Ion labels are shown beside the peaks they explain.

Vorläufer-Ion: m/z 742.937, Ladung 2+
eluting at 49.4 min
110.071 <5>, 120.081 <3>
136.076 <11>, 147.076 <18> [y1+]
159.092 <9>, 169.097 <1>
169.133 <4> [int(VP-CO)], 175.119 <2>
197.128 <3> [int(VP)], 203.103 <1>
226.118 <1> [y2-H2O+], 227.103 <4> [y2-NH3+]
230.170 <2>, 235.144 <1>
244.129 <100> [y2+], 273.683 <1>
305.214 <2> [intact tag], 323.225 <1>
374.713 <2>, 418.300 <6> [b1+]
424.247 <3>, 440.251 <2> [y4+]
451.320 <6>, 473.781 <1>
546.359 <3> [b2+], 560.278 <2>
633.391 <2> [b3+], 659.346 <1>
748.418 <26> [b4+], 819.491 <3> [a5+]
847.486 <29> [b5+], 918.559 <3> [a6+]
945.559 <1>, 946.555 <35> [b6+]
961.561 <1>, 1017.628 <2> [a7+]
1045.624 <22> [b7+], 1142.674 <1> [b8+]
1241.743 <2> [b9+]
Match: (tmtpro)-LQSDVVVPVPQ (prob. 99%)
Calculated monoisotopic mass: 1483.8571 Da
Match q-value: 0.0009
Protein's organism: Mus musculus

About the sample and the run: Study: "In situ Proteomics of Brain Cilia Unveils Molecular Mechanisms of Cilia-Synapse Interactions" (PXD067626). Source species: Mus musculus. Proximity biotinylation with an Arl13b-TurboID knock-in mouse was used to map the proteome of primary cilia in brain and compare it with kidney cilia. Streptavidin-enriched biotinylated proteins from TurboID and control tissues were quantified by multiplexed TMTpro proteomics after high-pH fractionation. The sample: extract: streptavidin-enriched biotinylated proteins; fraction: fraction 4. Peptides were produced with trypsin as the protease. Which fragmentation method? HCD.